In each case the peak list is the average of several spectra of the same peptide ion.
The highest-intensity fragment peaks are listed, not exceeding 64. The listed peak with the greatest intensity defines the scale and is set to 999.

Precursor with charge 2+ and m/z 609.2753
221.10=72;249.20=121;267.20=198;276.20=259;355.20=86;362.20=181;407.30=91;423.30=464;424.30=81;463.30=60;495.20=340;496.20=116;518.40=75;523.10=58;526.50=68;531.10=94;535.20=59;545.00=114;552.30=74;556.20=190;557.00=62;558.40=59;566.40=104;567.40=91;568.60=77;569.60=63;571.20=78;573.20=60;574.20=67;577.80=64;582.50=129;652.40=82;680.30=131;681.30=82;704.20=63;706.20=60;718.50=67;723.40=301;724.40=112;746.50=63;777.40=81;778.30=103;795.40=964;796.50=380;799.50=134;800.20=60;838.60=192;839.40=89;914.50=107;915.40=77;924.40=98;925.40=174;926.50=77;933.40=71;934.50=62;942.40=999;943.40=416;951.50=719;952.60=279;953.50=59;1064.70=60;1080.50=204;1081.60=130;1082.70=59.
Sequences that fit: {"HELDANDFKE": 0.99}
Mods: none
Calculated mass: 1216.5360 Da
Cleavages seen: 7 of 9
Protein match: Transcriptional regulatory protein GlrR (glrR, P0AFU4)
Position in protein: 435-444
Fragment matches: 249.20 b2-H2O+, 267.20 b2+, 276.20 y2+, 362.20 b3-H2O+, 423.30 y3+, 424.30 y3+ 13C, 495.20 b4+, 496.20 b4+ 13C, 566.40 b5+, 652.40 y5+, 680.30 b6+, 723.40 y6+, 724.40 y6+ 13C, 777.40 b7-H2O+, 778.30 b7-NH3+, 795.40 b7+, 796.50 b7+ 13C, 914.50 a8+, 924.40 b8-H2O+, 925.40 b8-NH3+, 926.50 b8-NH3+ 13C, 933.40 y8-H2O+, 942.40 b8+, 943.40 b8+ 13C, 951.50 y8+, 952.60 y8+ 13C, 1080.50 y9+, 1081.60 y9+ 13C

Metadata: The sample material stems from Escherichia coli. Method used for fragmentation: CID. Fragment masses are of low resolution, good to about 0.5 m/z.